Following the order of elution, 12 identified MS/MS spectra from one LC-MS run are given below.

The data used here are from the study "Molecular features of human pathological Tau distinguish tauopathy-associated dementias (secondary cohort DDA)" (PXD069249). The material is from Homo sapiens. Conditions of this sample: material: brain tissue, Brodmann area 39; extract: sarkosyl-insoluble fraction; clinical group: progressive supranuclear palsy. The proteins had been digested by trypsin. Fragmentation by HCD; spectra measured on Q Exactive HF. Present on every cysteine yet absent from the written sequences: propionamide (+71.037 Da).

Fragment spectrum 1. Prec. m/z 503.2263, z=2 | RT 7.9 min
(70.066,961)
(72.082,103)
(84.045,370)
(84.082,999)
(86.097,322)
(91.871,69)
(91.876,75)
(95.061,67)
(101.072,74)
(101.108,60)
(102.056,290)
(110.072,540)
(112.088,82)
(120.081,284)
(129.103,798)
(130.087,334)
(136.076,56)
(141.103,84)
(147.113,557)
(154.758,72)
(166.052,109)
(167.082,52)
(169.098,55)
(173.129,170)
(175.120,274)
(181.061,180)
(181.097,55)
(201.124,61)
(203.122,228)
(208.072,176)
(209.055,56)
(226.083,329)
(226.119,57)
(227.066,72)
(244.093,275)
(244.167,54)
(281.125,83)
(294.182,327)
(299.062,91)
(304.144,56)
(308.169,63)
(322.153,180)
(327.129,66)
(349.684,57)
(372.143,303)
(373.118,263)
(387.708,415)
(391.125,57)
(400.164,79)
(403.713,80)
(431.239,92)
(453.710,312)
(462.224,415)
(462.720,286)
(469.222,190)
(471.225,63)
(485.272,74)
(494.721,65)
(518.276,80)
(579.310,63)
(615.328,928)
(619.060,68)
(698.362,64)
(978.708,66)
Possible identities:
  ENM[Oxidation]PSHFK, firm
Monoisotopic mass: 1004.4386 Da
Mass error: -0.5 ppm
Protein: Phosphatidylinositol 5-phosphate 4-kinase type-2 alpha (PIP4K2A, P48426)
Location: 82-89
Measured neutral mass: 1004.438 Da
Peaks accounted for:
(70.066,961) imm(P)
(72.082,103) ?
(84.045,370) imm(E-H2O)
(84.082,999) imm(K-NH3)
(86.097,322) ?
(91.871,69) ?
(91.876,75) ?
(95.061,67) ?
(101.072,74) ?
(101.108,60) imm(K)
(102.056,290) a1
(110.072,540) imm(H)
(112.088,82) ?
(120.081,284) imm(F)
(129.103,798) y1-H2O
(130.087,334) y1-NH3
(136.076,56) ?
(141.103,84) ?
(147.113,557) y1
(154.758,72) ?
(166.052,109) ?
(167.082,52) ?
(169.098,55) ?
(173.129,170) ?
(175.120,274) ?
(181.061,180) ?
(181.097,55) ?
(201.124,61) ?
(203.122,228) ?
(208.072,176) ?
(209.055,56) ?
(226.083,329) b2-H2O
(226.119,57) ?
(227.066,72) b2-NH3
(244.093,275) b2
(244.167,54) ?
(281.125,83) ?
(294.182,327) y2
(299.062,91) ?
(304.144,56) ?
(308.169,63) y5++
(322.153,180) PSH internal
(327.129,66) b3-CH4SO
(349.684,57) ?
(372.143,303) ?
(373.118,263) b3-H2O
(387.708,415) ?
(391.125,57) b3
(400.164,79) ?
(403.713,80) ?
(431.239,92) y3
(453.710,312) ?
(462.224,415) ?
(462.720,286) ?
(469.222,190) PSHF internal
(471.225,63) precursor-CH4SO++
(485.272,74) ?
(494.721,65) precursor-NH3++
(518.276,80) y4
(579.310,63) ?
(615.328,928) y5
(619.060,68) ?
(698.362,64) y6-CH4SO
(978.708,66) ?

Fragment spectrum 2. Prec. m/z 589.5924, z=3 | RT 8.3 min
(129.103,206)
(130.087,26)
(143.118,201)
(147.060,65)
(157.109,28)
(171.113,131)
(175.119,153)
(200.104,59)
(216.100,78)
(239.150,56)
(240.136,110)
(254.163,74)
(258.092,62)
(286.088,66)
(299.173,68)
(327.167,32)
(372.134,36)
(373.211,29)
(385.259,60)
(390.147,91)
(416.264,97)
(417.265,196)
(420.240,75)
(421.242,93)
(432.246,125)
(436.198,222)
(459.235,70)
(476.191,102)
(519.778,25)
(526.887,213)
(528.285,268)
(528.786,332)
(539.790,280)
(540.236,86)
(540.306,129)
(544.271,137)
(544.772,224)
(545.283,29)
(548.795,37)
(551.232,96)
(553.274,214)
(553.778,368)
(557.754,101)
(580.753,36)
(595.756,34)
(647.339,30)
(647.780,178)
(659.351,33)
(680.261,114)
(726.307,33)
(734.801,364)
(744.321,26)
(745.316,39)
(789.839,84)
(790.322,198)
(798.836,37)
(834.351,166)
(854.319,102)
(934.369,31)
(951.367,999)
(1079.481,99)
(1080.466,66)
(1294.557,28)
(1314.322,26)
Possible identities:
  VAQCSQKPCEDSCR, firm
Monoisotopic mass: 1765.7546 Da
Mass error: +0.5 ppm
Protein: von Willebrand factor (VWF, P04275)
Location: 2465-2478
Measured neutral mass: 1765.755 Da
Peaks accounted for:
(129.103,206) ?
(130.087,26) ?
(143.118,201) a2
(147.060,65) ?
(157.109,28) y1-H2O
(171.113,131) b2
(175.119,153) y1
(200.104,59) AQ internal
(216.100,78) SQ internal
(239.150,56) ?
(240.136,110) ?
(254.163,74) ?
(258.092,62) ?
(286.088,66) ?
(299.173,68) b3
(327.167,32) ?
(372.134,36) QCS-H2O internal
(373.211,29) ?
(385.259,60) ?
(390.147,91) QCS internal
(416.264,97) ?
(417.265,196) ?
(420.240,75) ?
(421.242,93) ?
(432.246,125) ?
(436.198,222) y3
(459.235,70) ?
(476.191,102) y7++
(519.778,25) ?
(526.887,213) ?
(528.285,268) ?
(528.786,332) ?
(539.790,280) ?
(540.236,86) y8++
(540.306,129) ?
(544.271,137) ?
(544.772,224) ?
(545.283,29) ?
(548.795,37) ?
(551.232,96) y4
(553.274,214) ?
(553.778,368) ?
(557.754,101) ?
(580.753,36) ?
(595.756,34) y9-NH3++
(647.339,30) ?
(647.780,178) y10++
(659.351,33) ?
(680.261,114) y5
(726.307,33) ?
(734.801,364) y11++
(744.321,26) ?
(745.316,39) ?
(789.839,84) y12-H2O++
(790.322,198) y12-NH3++
(798.836,37) y12++
(834.351,166) y13++
(854.319,102) y6
(934.369,31) ?
(951.367,999) y7
(1079.481,99) ?
(1080.466,66) ?
(1294.557,28) y10
(1314.322,26) ?

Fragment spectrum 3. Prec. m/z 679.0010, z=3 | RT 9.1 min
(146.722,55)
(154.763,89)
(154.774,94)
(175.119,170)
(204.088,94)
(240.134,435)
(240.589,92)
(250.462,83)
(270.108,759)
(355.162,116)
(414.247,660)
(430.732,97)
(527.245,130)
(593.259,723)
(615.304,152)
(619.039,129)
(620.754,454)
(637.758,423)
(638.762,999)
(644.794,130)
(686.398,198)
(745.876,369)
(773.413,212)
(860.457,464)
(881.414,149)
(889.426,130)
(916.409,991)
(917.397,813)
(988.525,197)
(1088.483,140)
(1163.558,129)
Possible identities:
  EKDTATLNCQSSGSKPAAR, good
Monoisotopic mass: 2033.9800 Da
Mass error: +0.6 ppm
Protein: Cell adhesion molecule 3 (CADM3, Q8N126)
Location: 144-162
Measured neutral mass: 2033.981 Da
Peaks accounted for:
(146.722,55) ?
(154.763,89) ?
(154.774,94) ?
(175.119,170) y1
(204.088,94) ?
(240.134,435) b2-H2O
(240.589,92) ?
(250.462,83) ?
(270.108,759) ?
(355.162,116) b3-H2O
(414.247,660) y4
(430.732,97) y9++
(527.245,130) b5-H2O
(593.259,723) ?
(615.304,152) ?
(619.039,129) ?
(620.754,454) ?
(637.758,423) ?
(638.762,999) ?
(644.794,130) ?
(686.398,198) y7
(745.876,369) y14++
(773.413,212) y8
(860.457,464) y9
(881.414,149) ?
(889.426,130) y17++
(916.409,991) ?
(917.397,813) ?
(988.525,197) y10
(1088.483,140) ?
(1163.558,129) ?

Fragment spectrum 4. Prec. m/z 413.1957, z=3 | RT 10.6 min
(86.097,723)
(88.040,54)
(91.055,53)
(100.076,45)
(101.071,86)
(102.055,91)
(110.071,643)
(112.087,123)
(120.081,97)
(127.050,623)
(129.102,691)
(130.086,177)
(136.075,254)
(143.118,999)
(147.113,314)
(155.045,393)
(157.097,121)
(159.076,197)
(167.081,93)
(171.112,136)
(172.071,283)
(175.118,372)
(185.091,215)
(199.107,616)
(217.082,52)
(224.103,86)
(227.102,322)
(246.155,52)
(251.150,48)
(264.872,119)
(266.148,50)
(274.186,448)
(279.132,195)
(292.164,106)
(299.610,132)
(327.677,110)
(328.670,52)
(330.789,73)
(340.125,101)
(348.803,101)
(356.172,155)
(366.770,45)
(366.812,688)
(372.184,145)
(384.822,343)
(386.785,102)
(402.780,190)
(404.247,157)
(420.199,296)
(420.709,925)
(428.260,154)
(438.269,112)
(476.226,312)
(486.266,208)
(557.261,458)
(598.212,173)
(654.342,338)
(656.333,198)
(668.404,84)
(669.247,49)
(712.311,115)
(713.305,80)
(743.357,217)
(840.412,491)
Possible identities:
  GNPEPSVHCAR, firm
Monoisotopic mass: 1236.5670 Da
Mass error: -1.4 ppm
Protein: Intercellular adhesion molecule 5 (ICAM5, Q9UMF0)
Location: 435-445
Measured neutral mass: 1236.565 Da
Peaks accounted for:
(86.097,723) ?
(88.040,54) ?
(91.055,53) ?
(100.076,45) ?
(101.071,86) ?
(102.055,91) imm(E)
(110.071,643) imm(H)
(112.087,123) imm(R-NH3)
(120.081,97) ?
(127.050,623) ?
(129.102,691) ?
(130.086,177) ?
(136.075,254) ?
(143.118,999) ?
(147.113,314) ?
(155.045,393) b2-NH3
(157.097,121) ?
(159.076,197) ?
(167.081,93) ?
(171.112,136) ?
(172.071,283) b2
(175.118,372) y1
(185.091,215) ?
(199.107,616) ?
(217.082,52) ?
(224.103,86) ?
(227.102,322) ?
(246.155,52) y2
(251.150,48) ?
(264.872,119) ?
(266.148,50) ?
(274.186,448) ?
(279.132,195) y4++
(292.164,106) ?
(299.610,132) ?
(327.677,110) ?
(328.670,52) y5++
(330.789,73) ?
(340.125,101) ?
(348.803,101) ?
(356.172,155) y9+++
(366.770,45) ?
(366.812,688) ?
(372.184,145) y6++
(384.822,343) ?
(386.785,102) ?
(402.780,190) ?
(404.247,157) ?
(420.199,296) y3
(420.709,925) y7++
(428.260,154) ?
(438.269,112) ?
(476.226,312) y8-H2O++
(486.266,208) ?
(557.261,458) y4
(598.212,173) ?
(654.342,338) ?
(656.333,198) y5
(668.404,84) ?
(669.247,49) ?
(712.311,115) ?
(713.305,80) ?
(743.357,217) y6
(840.412,491) y7

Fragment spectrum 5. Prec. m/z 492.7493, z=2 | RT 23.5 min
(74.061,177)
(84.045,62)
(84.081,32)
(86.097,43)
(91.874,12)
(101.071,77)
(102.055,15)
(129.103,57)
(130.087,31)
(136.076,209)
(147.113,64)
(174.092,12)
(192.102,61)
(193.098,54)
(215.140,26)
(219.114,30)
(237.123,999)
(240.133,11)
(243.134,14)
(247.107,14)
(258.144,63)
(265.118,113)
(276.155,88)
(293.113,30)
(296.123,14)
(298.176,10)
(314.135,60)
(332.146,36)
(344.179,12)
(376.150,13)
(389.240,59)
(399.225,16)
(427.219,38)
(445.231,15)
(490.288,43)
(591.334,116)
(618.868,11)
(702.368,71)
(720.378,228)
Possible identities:
  TYETTLEK, firm
Monoisotopic mass: 983.4811 Da
Mass error: +2.9 ppm
Protein: Albumin (ALB, P02768)
Location: 376-383
Measured neutral mass: 983.484 Da
Peaks accounted for:
(74.061,177) a1
(84.045,62) imm(E-H2O)
(84.081,32) imm(K-NH3)
(86.097,43) imm(L/I)
(91.874,12) ?
(101.071,77) ?
(102.055,15) imm(E)
(129.103,57) y1-H2O
(130.087,31) y1-NH3
(136.076,209) imm(Y)
(147.113,64) y1
(174.092,12) ?
(192.102,61) ?
(193.098,54) ?
(215.140,26) TL internal
(219.114,30) ?
(237.123,999) a2
(240.133,11) ?
(243.134,14) LE internal
(247.107,14) b2-H2O
(258.144,63) y2-H2O
(265.118,113) b2
(276.155,88) y2
(293.113,30) YE internal
(296.123,14) ?
(298.176,10) ?
(314.135,60) ETT-H2O internal
(332.146,36) ETT internal
(344.179,12) TLE internal
(376.150,13) b3-H2O
(389.240,59) y3
(399.225,16) ?
(427.219,38) ?
(445.231,15) ETTL internal
(490.288,43) y4
(591.334,116) y5
(618.868,11) ?
(702.368,71) y6-H2O
(720.378,228) y6

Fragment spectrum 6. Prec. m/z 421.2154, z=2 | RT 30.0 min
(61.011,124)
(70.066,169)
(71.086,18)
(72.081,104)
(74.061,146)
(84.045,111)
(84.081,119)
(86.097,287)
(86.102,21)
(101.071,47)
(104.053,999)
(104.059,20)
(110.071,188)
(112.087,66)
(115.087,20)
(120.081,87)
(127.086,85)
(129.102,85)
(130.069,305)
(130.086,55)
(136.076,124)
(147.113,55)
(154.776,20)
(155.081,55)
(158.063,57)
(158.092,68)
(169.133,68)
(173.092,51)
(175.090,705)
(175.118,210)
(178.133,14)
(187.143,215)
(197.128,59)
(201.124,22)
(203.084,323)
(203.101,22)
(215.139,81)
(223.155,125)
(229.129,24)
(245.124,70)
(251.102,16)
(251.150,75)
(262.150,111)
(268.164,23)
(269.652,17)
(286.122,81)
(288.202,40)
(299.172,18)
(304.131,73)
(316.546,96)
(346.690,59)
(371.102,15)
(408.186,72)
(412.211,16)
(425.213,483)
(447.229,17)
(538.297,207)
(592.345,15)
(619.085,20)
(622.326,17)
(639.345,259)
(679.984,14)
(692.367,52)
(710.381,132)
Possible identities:
  MATLYSR, firm
Monoisotopic mass: 840.4164 Da
Mass error: -0.2 ppm
Protein: Prostaglandin-H2 D-isomerase (PTGDS, P41222)
Location: 145-151
Measured neutral mass: 840.416 Da
Peaks accounted for:
(61.011,124) ?
(70.066,169) ?
(71.086,18) ?
(72.081,104) ?
(74.061,146) imm(T)
(84.045,111) ?
(84.081,119) ?
(86.097,287) imm(L/I)
(86.102,21) ?
(101.071,47) ?
(104.053,999) imm(M)
(104.059,20) ?
(110.071,188) ?
(112.087,66) imm(R-NH3)
(115.087,20) ?
(120.081,87) ?
(127.086,85) ?
(129.102,85) ?
(130.069,305) ?
(130.086,55) ?
(136.076,124) imm(Y)
(147.113,55) ?
(154.776,20) ?
(155.081,55) AT-H2O internal
(158.063,57) ?
(158.092,68) y1-NH3
(169.133,68) ?
(173.092,51) AT internal
(175.090,705) a2
(175.118,210) y1
(178.133,14) ?
(187.143,215) TL-CO internal
(197.128,59) TL-H2O internal
(201.124,22) ?
(203.084,323) b2
(203.101,22) ?
(215.139,81) TL internal
(223.155,125) ?
(229.129,24) ?
(245.124,70) y2-NH3
(251.102,16) YS internal
(251.150,75) ?
(262.150,111) y2
(268.164,23) ?
(269.652,17) y4++
(286.122,81) b3-H2O
(288.202,40) ?
(299.172,18) ?
(304.131,73) b3
(316.546,96) ?
(346.690,59) y6-H2O++
(371.102,15) ?
(408.186,72) y3-NH3
(412.211,16) precursor-H2O++
(425.213,483) y3
(447.229,17) ?
(538.297,207) y4
(592.345,15) ?
(619.085,20) ?
(622.326,17) ?
(639.345,259) y5
(679.984,14) ?
(692.367,52) y6-H2O
(710.381,132) y6

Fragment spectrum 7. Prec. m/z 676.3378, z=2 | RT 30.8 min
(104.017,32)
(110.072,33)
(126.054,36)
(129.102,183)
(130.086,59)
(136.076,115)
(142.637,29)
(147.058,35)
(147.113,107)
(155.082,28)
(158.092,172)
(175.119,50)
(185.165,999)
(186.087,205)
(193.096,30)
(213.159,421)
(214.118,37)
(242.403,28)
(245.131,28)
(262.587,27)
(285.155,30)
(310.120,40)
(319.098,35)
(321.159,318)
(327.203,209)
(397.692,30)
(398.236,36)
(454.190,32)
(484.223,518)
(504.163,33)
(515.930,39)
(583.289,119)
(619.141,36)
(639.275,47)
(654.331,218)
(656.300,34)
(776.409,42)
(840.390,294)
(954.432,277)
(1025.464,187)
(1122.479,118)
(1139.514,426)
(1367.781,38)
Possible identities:
  LVNANGEAVYCK, firm
Monoisotopic mass: 1350.6602 Da
Mass error: +0.6 ppm
Measured neutral mass: 1350.661 Da
Peaks accounted for:
(104.017,32) ?
(110.072,33) ?
(126.054,36) ?
(129.102,183) y1-H2O
(130.086,59) y1-NH3
(136.076,115) imm(Y)
(142.637,29) ?
(147.058,35) ?
(147.113,107) y1
(155.082,28) ?
(158.092,172) NA-CO internal
(175.119,50) ?
(185.165,999) a2
(186.087,205) NA internal
(193.096,30) ?
(213.159,421) b2
(214.118,37) VN internal
(242.403,28) ?
(245.131,28) ?
(262.587,27) ?
(285.155,30) VNA internal
(310.120,40) ?
(319.098,35) ?
(321.159,318) y2
(327.203,209) b3
(397.692,30) ?
(398.236,36) b4
(454.190,32) ?
(484.223,518) y3
(504.163,33) ?
(515.930,39) ?
(583.289,119) y4
(619.141,36) ?
(639.275,47) ?
(654.331,218) y5
(656.300,34) ?
(776.409,42) ?
(840.390,294) y7
(954.432,277) y8
(1025.464,187) y9
(1122.479,118) y10-NH3
(1139.514,426) y10
(1367.781,38) ?

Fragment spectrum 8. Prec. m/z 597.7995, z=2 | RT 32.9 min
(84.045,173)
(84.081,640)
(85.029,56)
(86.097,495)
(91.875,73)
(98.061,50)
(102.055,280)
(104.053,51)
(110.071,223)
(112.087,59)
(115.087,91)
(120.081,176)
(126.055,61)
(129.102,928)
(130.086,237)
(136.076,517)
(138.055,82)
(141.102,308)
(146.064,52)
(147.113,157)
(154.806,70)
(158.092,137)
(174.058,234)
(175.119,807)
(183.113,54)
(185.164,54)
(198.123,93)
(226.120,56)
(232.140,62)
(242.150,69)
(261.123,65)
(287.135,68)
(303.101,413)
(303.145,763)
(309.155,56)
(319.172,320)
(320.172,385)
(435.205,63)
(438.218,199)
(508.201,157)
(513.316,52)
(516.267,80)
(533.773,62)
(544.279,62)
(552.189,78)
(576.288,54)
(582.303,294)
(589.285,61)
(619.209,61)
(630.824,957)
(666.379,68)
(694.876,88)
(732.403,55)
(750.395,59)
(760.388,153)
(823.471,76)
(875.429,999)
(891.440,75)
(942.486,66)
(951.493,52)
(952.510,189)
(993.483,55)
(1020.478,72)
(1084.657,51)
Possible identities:
  YRPTIEMER, firm
Monoisotopic mass: 1193.5863 Da
Mass error: -1.5 ppm
Protein: Opalin (OPALIN, Q96PE5)
Location: 119-127
Measured neutral mass: 1193.584 Da
Peaks accounted for:
(84.045,173) imm(E-H2O)
(84.081,640) ?
(85.029,56) ?
(86.097,495) imm(L/I)
(91.875,73) ?
(98.061,50) ?
(102.055,280) imm(E)
(104.053,51) imm(M)
(110.071,223) ?
(112.087,59) imm(R-NH3)
(115.087,91) ?
(120.081,176) ?
(126.055,61) ?
(129.102,928) ?
(130.086,237) ?
(136.076,517) imm(Y)
(138.055,82) ?
(141.102,308) ?
(146.064,52) ?
(147.113,157) ?
(154.806,70) ?
(158.092,137) y1-NH3
(174.058,234) ?
(175.119,807) y1
(183.113,54) ?
(185.164,54) ?
(198.123,93) ?
(226.120,56) ?
(232.140,62) ?
(242.150,69) ?
(261.123,65) ?
(287.135,68) y2-NH3
(303.101,413) ?
(303.145,763) b2-NH3
(309.155,56) ?
(319.172,320) ?
(320.172,385) b2
(435.205,63) y3
(438.218,199) y7++
(508.201,157) ?
(513.316,52) ?
(516.267,80) y8++
(533.773,62) ?
(544.279,62) ?
(552.189,78) ?
(576.288,54) ?
(582.303,294) ?
(589.285,61) precursor-NH3++
(619.209,61) ?
(630.824,957) ?
(666.379,68) ?
(694.876,88) ?
(732.403,55) ?
(750.395,59) ?
(760.388,153) ?
(823.471,76) ?
(875.429,999) y7
(891.440,75) b7
(942.486,66) ?
(951.493,52) ?
(952.510,189) ?
(993.483,55) ?
(1020.478,72) b8
(1084.657,51) ?

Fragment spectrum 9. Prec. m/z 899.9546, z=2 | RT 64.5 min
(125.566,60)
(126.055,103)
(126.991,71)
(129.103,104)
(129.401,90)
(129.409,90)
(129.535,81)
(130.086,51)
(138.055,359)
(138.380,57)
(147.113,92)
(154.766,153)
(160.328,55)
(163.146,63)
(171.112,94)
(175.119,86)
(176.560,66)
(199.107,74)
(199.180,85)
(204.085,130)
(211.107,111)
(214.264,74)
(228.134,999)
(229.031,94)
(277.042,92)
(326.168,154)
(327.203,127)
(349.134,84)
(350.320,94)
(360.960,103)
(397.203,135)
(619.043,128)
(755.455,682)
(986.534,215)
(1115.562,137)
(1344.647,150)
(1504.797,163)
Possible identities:
  VQVQDNEGCPVEALVK, good
Monoisotopic mass: 1797.8931 Da
Mass error: +0.9 ppm
Protein: Filamin-A (FLNA, P21333)
Location: 709-724
Measured neutral mass: 1797.895 Da
Peaks accounted for:
(125.566,60) ?
(126.055,103) ?
(126.991,71) ?
(129.103,104) y1-H2O
(129.401,90) ?
(129.409,90) ?
(129.535,81) ?
(130.086,51) y1-NH3
(138.055,359) ?
(138.380,57) ?
(147.113,92) y1
(154.766,153) ?
(160.328,55) ?
(163.146,63) ?
(171.112,94) ?
(175.119,86) ?
(176.560,66) ?
(199.107,74) ?
(199.180,85) ?
(204.085,130) ?
(211.107,111) b2-NH3
(214.264,74) ?
(228.134,999) b2
(229.031,94) ?
(277.042,92) ?
(326.168,154) ?
(327.203,127) b3
(349.134,84) ?
(350.320,94) ?
(360.960,103) ?
(397.203,135) ?
(619.043,128) ?
(755.455,682) ?
(986.534,215) y9
(1115.562,137) ?
(1344.647,150) y12
(1504.797,163) ?

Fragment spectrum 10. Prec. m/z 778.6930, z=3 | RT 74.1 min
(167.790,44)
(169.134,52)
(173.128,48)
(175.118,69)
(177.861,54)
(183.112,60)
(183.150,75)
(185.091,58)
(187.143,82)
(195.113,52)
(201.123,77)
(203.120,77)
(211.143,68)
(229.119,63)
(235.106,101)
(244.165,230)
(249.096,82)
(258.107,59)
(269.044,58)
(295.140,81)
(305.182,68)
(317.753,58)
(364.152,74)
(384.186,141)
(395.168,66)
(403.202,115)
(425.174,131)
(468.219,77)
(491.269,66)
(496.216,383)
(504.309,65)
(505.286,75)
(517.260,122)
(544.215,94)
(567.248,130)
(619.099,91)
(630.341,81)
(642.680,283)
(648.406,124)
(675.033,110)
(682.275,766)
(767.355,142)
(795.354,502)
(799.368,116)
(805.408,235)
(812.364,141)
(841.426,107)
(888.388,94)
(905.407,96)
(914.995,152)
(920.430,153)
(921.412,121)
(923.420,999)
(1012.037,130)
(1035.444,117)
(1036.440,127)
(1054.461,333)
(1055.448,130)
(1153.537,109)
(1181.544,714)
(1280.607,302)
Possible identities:
  ASEHAADIQMVNFDYHQMVK, firm
Monoisotopic mass: 2333.0569 Da
Mass error: +0.1 ppm
Protein: Synaptojanin-1 (SYNJ1, O43426)
Location: 321-340
Measured neutral mass: 2333.057 Da
Peaks accounted for:
(167.790,44) ?
(169.134,52) ?
(173.128,48) ?
(175.118,69) ?
(177.861,54) ?
(183.112,60) ?
(183.150,75) ?
(185.091,58) ?
(187.143,82) ?
(195.113,52) ?
(201.123,77) DI-CO internal
(203.120,77) ?
(211.143,68) ?
(229.119,63) DI internal
(235.106,101) ?
(244.165,230) ?
(249.096,82) ?
(258.107,59) AAD internal
(269.044,58) ?
(295.140,81) ?
(305.182,68) ?
(317.753,58) ?
(364.152,74) ?
(384.186,141) ?
(395.168,66) HAAD internal
(403.202,115) y6++
(425.174,131) b4
(468.219,77) a5
(491.269,66) ?
(496.216,383) b5
(504.309,65) ?
(505.286,75) y4
(517.260,122) ?
(544.215,94) DYHQ internal
(567.248,130) b6
(619.099,91) ?
(630.341,81) ?
(642.680,283) ?
(648.406,124) ?
(675.033,110) ?
(682.275,766) b7
(767.355,142) ?
(795.354,502) b8
(799.368,116) ?
(805.408,235) y6
(812.364,141) ?
(841.426,107) ?
(888.388,94) ?
(905.407,96) b9-H2O
(914.995,152) ?
(920.430,153) y7
(921.412,121) ?
(923.420,999) b9
(1012.037,130) ?
(1035.444,117) ?
(1036.440,127) b10-H2O
(1054.461,333) b10
(1055.448,130) ?
(1153.537,109) b11
(1181.544,714) y9
(1280.607,302) y10

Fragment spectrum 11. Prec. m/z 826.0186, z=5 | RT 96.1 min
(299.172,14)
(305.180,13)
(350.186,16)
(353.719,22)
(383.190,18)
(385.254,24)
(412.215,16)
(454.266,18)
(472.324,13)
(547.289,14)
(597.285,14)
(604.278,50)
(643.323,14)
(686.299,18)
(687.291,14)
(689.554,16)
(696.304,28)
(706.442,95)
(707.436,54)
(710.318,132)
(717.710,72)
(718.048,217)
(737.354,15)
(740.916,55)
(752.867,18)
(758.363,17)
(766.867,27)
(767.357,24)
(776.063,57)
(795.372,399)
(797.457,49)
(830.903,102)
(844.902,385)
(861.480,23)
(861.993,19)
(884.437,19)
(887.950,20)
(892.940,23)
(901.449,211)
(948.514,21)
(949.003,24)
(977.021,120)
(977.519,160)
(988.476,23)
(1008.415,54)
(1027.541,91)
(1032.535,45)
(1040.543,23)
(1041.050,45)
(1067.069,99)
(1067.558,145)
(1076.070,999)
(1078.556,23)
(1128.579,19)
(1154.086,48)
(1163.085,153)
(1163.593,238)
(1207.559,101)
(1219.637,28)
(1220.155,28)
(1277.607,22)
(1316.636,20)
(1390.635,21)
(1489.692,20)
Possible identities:
  KAPDAGGCLHADPDLGVLCPTGCQLQEALLQQERPIR, good
Monoisotopic mass: 4125.0558 Da
Mass error: +0.2 ppm
Protein: Fibrinogen beta chain (FGB, P02675)
Location: 88-124
Measured neutral mass: 4125.057 Da
Peaks accounted for:
(299.172,14) ?
(305.180,13) ?
(350.186,16) ?
(353.719,22) ?
(383.190,18) PDLG internal
(385.254,24) y3
(412.215,16) b4
(454.266,18) ?
(472.324,13) ?
(547.289,14) ?
(597.285,14) ?
(604.278,50) b12++
(643.323,14) ?
(686.299,18) ?
(687.291,14) ?
(689.554,16) ?
(696.304,28) ?
(706.442,95) ?
(707.436,54) ?
(710.318,132) b14++
(717.710,72) y18+++
(718.048,217) ?
(737.354,15) ?
(740.916,55) y12++
(752.867,18) ?
(758.363,17) b15-NH3++
(766.867,27) b15++
(767.357,24) ?
(776.063,57) ?
(795.372,399) b16++
(797.457,49) y13++
(830.903,102) ?
(844.902,385) b17++
(861.480,23) y14++
(861.993,19) ?
(884.437,19) b9
(887.950,20) ?
(892.940,23) b18-NH3++
(901.449,211) b18++
(948.514,21) y15++
(949.003,24) ?
(977.021,120) y16++
(977.519,160) y16++ iso1
(988.476,23) b19++
(1008.415,54) ?
(1027.541,91) y17++
(1032.535,45) ?
(1040.543,23) ?
(1041.050,45) ?
(1067.069,99) y18-H2O++
(1067.558,145) y18-NH3++
(1076.070,999) y18++
(1078.556,23) ?
(1128.579,19) ?
(1154.086,48) y19-H2O++
(1163.085,153) y19++
(1163.593,238) y19++ iso1
(1207.559,101) b12
(1219.637,28) y20++
(1220.155,28) ?
(1277.607,22) ?
(1316.636,20) ?
(1390.635,21) ?
(1489.692,20) ?

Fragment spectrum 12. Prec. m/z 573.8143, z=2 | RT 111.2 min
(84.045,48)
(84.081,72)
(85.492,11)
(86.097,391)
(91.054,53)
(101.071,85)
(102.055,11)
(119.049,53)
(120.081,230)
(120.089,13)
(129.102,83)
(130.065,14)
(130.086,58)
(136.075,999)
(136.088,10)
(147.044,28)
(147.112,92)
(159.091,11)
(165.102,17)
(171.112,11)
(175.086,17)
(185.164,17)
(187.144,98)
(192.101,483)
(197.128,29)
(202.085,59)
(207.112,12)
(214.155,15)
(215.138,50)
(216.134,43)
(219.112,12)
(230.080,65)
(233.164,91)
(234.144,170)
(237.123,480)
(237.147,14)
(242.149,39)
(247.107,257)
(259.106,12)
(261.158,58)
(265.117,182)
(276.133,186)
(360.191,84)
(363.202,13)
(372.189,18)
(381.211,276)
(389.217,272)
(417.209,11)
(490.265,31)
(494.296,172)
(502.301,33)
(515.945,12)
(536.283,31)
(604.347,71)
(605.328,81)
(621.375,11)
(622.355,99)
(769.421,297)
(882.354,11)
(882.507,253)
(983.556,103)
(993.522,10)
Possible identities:
  YTLFQIFSK, firm
Monoisotopic mass: 1145.6121 Da
Mass error: +1.7 ppm
Protein: von Willebrand factor (VWF, P04275)
Location: 1363-1371
Measured neutral mass: 1145.614 Da
Peaks accounted for:
(84.045,48) imm(Q-NH3)
(84.081,72) imm(K-NH3)
(85.492,11) ?
(86.097,391) imm(L/I)
(91.054,53) ?
(101.071,85) imm(Q)
(102.055,11) ?
(119.049,53) ?
(120.081,230) imm(F)
(120.089,13) ?
(129.102,83) y1-H2O
(130.065,14) ?
(130.086,58) y1-NH3
(136.075,999) imm(Y)
(136.088,10) ?
(147.044,28) ?
(147.112,92) y1
(159.091,11) ?
(165.102,17) ?
(171.112,11) ?
(175.086,17) ?
(185.164,17) ?
(187.144,98) TL-CO internal
(192.101,483) ?
(197.128,29) TL-H2O internal
(202.085,59) ?
(207.112,12) ?
(214.155,15) QI-CO internal
(215.138,50) TL internal
(216.134,43) y2-H2O
(219.112,12) ?
(230.080,65) ?
(233.164,91) LF-CO internal
(234.144,170) y2
(237.123,480) a2
(237.147,14) ?
(242.149,39) QI internal
(247.107,257) b2-H2O
(259.106,12) ?
(261.158,58) LF internal
(265.117,182) b2
(276.133,186) FQ internal
(360.191,84) b3-H2O
(363.202,13) y3-H2O
(372.189,18) ?
(381.211,276) y3
(389.217,272) LFQ internal
(417.209,11) ?
(490.265,31) TLFQ internal
(494.296,172) y4
(502.301,33) LFQI internal
(515.945,12) ?
(536.283,31) FQIF internal
(604.347,71) y5-H2O
(605.328,81) y5-NH3
(621.375,11) ?
(622.355,99) y5
(769.421,297) y6
(882.354,11) ?
(882.507,253) y7
(983.556,103) y8
(993.522,10) ?